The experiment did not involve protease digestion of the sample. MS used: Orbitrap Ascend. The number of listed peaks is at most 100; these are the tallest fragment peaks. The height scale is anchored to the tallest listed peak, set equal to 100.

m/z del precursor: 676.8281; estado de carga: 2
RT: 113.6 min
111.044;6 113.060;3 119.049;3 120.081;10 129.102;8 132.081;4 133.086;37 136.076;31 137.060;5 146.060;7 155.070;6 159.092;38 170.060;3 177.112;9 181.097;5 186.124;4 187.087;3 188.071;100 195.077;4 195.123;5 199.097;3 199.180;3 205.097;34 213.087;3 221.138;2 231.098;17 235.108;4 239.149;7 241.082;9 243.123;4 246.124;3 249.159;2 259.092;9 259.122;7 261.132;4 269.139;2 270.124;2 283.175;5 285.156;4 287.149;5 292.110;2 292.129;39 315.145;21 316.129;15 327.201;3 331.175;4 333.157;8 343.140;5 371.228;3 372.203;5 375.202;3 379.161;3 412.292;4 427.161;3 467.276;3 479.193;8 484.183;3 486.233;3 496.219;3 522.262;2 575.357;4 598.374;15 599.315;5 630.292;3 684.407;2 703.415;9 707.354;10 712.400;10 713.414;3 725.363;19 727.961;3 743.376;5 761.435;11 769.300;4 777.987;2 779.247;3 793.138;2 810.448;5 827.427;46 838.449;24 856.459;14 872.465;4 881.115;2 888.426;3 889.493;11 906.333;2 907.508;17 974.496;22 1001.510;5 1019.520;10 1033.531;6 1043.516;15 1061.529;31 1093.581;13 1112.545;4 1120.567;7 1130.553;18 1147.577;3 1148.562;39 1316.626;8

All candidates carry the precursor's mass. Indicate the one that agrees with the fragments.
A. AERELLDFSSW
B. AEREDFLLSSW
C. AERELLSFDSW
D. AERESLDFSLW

A

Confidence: 99%
Labelled peaks: 827.427 = b7, 292.129 = y2, 1148.562 = b10, 159.092 = immonium W, 205.097 = y1, 1061.529 = b9, 974.496 = b8, 1130.553 = b10-H2O, 1043.516 = b9-H2O, 120.081 = immonium F, 712.400 = b6, 1120.567 = a10, 1033.531 = a9, 599.315 = b5, 486.233 = b4, 187.087 = y1-H2O, 379.161 = y3, 522.262 = b9-H2O²⁺, 684.407 = a6
Likely also present: EEWGKLIYQW [z=2] - 259.092 = b2, 333.157 = y2, 496.219 = y3, 630.292 = b5, 743.376 = b6, 856.459 = b7, 907.508 = y7, 1019.520 = b8, 1093.581 = y8, 1147.577 = b9